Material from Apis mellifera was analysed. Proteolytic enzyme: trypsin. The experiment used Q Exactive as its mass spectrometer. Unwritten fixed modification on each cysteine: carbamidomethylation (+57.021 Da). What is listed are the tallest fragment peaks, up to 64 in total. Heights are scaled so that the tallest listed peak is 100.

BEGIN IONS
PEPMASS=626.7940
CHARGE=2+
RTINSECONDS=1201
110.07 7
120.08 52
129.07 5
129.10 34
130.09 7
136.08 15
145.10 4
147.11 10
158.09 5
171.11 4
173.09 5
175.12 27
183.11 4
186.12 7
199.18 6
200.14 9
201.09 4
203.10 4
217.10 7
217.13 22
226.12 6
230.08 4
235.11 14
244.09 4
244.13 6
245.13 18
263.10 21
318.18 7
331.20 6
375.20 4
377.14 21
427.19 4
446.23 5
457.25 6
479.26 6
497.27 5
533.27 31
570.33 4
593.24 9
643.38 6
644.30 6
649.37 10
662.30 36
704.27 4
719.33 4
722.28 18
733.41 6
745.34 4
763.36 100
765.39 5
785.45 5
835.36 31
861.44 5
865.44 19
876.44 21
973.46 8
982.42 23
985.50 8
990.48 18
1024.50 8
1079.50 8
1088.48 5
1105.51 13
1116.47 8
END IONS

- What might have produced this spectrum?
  {"FDNLTESAAER": "99%"}

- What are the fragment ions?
  763.36 y7, 120.08 imm(F), 662.30 y6, 533.27 y5, 175.12 y1, 377.14 b3, 263.10 b2, 876.44 y8, 990.48 y9, 235.11 a2, 1105.51 y10, 973.46 y9-NH3, 644.30 y6-H2O, 446.23 y4, 1088.48 y10-NH3, 173.09 AE-CO internal, 158.09 y1-NH3, 230.08 DN internal, 375.20 y3, 201.09 AE internal

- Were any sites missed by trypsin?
  Missed sites: 0.

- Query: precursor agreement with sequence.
  Calculation gives m/z 626.7938, hence an error of +0.2 ppm.

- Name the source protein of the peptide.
  Microtubule-actin cross-linking factor 1 isoform X1 (LOC408779, A0A7M7MKD6), residues 6006 to 6016.

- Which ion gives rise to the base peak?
  The peak at m/z 763.36 is assigned to y7, which represents the last 7 residues (TESAAER), charge 1+.